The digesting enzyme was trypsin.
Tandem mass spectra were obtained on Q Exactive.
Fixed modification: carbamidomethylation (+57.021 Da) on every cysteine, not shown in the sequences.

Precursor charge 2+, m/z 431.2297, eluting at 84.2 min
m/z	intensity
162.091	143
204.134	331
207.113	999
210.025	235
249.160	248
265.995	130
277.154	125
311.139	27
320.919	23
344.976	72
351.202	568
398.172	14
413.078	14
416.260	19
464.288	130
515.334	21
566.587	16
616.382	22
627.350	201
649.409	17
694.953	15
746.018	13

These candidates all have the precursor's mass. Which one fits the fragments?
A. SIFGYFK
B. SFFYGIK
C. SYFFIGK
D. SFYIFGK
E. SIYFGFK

Option: D; peptide: SFYIFGK.

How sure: 0.98
Explained peaks:
m/z 204.134: y2
m/z 351.202: y3
m/z 464.288: y4
m/z 627.350: y5
m/z 398.172: b3
m/z 207.113: a2
m/z 249.160: internal-YI-CO
m/z 277.154: internal-YI
m/z 311.139: internal-FY